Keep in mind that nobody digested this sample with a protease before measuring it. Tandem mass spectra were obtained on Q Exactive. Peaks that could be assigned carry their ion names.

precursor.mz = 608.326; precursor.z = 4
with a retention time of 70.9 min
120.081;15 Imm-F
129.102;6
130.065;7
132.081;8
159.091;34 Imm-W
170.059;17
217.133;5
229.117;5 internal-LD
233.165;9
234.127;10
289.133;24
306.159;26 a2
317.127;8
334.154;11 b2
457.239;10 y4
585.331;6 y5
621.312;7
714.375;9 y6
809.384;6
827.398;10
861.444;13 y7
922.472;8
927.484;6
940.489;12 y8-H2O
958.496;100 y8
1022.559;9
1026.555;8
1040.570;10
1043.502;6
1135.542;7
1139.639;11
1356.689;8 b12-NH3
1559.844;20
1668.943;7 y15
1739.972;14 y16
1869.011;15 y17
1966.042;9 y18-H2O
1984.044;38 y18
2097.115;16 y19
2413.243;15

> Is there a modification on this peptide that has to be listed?
None.

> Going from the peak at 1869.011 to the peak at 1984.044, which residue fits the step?
Here the gap is 115.033, a match for aspartate (D) with its residue mass of 115.027.

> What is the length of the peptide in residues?
Residues: 21.

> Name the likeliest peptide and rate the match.
WFLDEAAARLLSVPFEKHSTL (confidence 99%)